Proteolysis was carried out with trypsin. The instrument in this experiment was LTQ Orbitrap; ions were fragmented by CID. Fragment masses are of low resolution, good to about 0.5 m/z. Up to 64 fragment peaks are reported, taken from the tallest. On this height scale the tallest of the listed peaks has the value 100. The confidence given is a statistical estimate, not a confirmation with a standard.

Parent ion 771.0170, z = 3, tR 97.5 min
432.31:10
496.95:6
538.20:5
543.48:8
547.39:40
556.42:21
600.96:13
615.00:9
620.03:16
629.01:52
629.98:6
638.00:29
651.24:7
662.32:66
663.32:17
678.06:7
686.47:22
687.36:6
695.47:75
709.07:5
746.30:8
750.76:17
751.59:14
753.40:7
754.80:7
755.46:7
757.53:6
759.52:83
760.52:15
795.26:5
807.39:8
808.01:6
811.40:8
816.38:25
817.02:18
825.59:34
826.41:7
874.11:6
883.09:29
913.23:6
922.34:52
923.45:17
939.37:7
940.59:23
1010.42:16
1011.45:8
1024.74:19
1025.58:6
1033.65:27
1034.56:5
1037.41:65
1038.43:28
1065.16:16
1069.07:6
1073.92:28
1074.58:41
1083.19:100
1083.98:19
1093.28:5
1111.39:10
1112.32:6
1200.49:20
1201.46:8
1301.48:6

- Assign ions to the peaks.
  432.31 -> y3, 538.20 -> a5, 547.39 -> y4, 556.42 -> b11++, 600.96 -> y9++, 629.01 -> b12-H2O++, 638.00 -> b12++, 651.24 -> y10++, 662.32 -> y5, 663.32 -> y5 13C, 686.47 -> b13-H2O++ or y11++, 695.47 -> b13++, 795.26 -> b7, 807.39 -> y14-H2O++, 816.38 -> y14++ or b15-H2O++, 825.59 -> b15++, 883.09 -> b16++, 922.34 -> y7, 923.45 -> y7 13C, 939.37 -> b9, 940.59 -> b17++, 1010.42 -> b10, 1011.45 -> b10 13C, 1033.65 -> b18++, 1037.41 -> y8, 1038.43 -> y8 13C, 1073.92 -> b19-H2O++, 1083.19 -> b19++, 1111.39 -> b11, 1112.32 -> b11 13C, 1200.49 -> y9, 1201.46 -> y9 13C, 1301.48 -> y10

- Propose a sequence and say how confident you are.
  LMSHPNDGSATYDFIDDWVK
Estimated confidence: high

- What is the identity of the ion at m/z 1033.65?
  Peak at m/z 1033.65, assigned b18++: the first 18 residues (LMSHPNDGSATYDFIDDW), charge 2+.

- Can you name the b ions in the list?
  b7, b9, b10, b11, b12, b13, b15, b16, b17, b18 and b19.